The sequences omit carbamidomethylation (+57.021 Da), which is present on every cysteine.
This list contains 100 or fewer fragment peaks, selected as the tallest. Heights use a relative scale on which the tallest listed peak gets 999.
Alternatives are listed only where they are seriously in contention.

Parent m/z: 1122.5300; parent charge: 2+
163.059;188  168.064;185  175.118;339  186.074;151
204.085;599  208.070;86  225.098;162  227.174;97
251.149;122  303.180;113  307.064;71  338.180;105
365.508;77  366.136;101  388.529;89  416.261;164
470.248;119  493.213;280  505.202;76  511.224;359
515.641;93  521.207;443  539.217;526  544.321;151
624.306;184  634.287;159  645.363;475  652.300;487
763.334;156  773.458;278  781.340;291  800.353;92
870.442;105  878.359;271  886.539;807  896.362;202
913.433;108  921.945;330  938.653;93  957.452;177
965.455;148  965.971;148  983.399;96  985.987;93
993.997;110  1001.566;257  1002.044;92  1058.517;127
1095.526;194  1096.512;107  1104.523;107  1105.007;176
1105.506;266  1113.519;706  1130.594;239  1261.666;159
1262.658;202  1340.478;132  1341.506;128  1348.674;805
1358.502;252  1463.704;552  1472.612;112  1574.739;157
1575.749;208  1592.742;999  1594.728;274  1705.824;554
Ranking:
- EGQSHLEDSMEDLKTQLQR (99%)
Formula: C91H150N28O36S
Matched intensity: 70%
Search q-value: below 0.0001
Protein's organism: Homo sapiens
Observed mass: 2243.045 Da
Residues whose order the peaks leave open: E1-Q3
Fragment assignments: 175.118 -> y1; 303.180 -> y2; 416.261 -> y3; 544.321 -> y4; 645.363 -> y5; 773.458 -> y6; 886.539 -> y7; 1001.566 -> y8; 1130.594 -> y9; 1348.674 -> y11; 1463.704 -> y12; 1592.742 -> y13; 1705.824 -> y14; 921.945 -> y15^2; 965.455 -> y16^2; 539.217 -> b5; 652.300 -> b6; 781.340 -> b7; 896.362 -> b8; 983.399 -> b9; 1358.502 -> b12; 800.353 -> b14^2; 1574.739 -> y13-H2O; 913.433 -> y15-NH3^2; 521.207 -> b5-H2O; 634.287 -> b6-H2O; 763.334 -> b7-H2O; 878.359 -> b8-H2O; 1340.478 -> b12-H2O; 511.224 -> a5; 624.306 -> a6; 1113.519 -> parent-H2O^2; 225.098 -> int SH; 251.149 -> int HL; 338.180 -> int SHL; 1575.749 -> y13-H2O 13C

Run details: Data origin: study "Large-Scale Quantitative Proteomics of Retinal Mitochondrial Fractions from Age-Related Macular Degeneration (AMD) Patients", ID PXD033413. This one is from Homo sapiens. Experimental condition: material: retinal pigment epithelium, organelle-enriched fraction; clinical group: no AMD (Minnesota Grading System stage 1). The sample was digested using trypsin. MS used: Orbitrap Fusion Lumos.